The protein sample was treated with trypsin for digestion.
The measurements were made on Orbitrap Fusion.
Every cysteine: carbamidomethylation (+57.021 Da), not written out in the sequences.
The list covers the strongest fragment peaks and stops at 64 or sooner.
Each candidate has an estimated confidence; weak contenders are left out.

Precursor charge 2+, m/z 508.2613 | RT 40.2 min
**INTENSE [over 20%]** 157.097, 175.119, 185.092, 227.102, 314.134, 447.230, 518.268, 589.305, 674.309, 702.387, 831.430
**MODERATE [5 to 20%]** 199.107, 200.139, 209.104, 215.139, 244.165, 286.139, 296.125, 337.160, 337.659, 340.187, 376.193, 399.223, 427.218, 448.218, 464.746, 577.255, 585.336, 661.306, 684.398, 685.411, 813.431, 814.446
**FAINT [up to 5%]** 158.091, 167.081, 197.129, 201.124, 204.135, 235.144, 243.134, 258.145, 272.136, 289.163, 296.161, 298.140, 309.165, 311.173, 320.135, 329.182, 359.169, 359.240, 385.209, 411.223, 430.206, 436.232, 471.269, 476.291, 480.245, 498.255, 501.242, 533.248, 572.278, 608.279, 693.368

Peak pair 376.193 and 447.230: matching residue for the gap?
Taking the difference yields 71.037, in agreement with alanine (A), residue mass 71.037.

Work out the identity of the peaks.
175.12: y_1 +R, 289.16: y_2 +N, 376.19: y_3 +S, 447.23: y_4 +A, 518.27: y_5 +A, 589.31: y_6 +A, 702.39: y_7 +L, 831.43: y_8 +E, 464.75: y_9++ +P, 185.09: b_2 +SP, 314.13: b_3 +E, 427.22: b_4 +L, 498.26: b_5 +A, 158.09: y_1-NH3, 272.14: y_2-NH3, 359.17: y_3-NH3, 430.21: y_4-NH3, 501.24: y_5-NH3, 572.28: y_6-NH3, 167.08: b_2-H2O, 296.13: b_3-H2O, 480.25: b_5-H2O, 157.10: a_2, 286.14: a_3, 399.22: a_4, 199.11: int PE-CO, 215.14: int EL-CO, 227.10: int PE, 243.13: int EL, 340.19: int PEL, 385.21: int ELAA, 411.22: int PELA

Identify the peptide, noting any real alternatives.
SPELAAASNR
How sure: 0.99
Likely co-fragmented peptide: AKEVPEAIR, 2+, precursor 506.79. Ions: 200.14: b_2, 329.18: b_3, 359.24: y_3, 585.34: y_5, 684.40: y_6